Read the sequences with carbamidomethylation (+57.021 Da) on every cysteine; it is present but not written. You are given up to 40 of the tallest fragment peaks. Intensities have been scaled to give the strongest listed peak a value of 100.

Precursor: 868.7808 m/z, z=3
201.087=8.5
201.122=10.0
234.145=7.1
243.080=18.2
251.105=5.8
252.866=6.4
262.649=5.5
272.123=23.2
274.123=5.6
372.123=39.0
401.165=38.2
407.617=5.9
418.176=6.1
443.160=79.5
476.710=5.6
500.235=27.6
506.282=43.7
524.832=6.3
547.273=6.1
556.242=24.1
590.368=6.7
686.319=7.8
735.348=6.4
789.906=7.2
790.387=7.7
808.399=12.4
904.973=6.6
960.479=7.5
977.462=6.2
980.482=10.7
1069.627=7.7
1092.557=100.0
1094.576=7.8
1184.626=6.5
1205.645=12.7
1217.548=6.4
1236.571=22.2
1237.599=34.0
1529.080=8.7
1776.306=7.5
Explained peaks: y4 = 506.28, y6 = 735.35, y9 = 1092.56, y10 = 1205.65, b2 = 243.08, b3 = 372.12, b4 = 443.16, b5 = 556.24, internal EA = 201.09, internal VT = 201.12
Peptide candidates:
* [-17.0265]-QMEALLQSVTDTVLPFLNDPHPR, 0.90
Mods: cyclisation to pyroglutamate on the N-terminus
Elemental formula: C116H182N30O36S
Bond coverage: 8 of 22
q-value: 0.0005
Organism: Nematostella vectensis
Observed mass: 2603.321 Da

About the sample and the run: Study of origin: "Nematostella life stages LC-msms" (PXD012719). Derived from Nematostella vectensis. The enzyme used for digestion was trypsin. The data come from Q Exactive. Charge deconvolution was applied to those fragments whose charge was readable.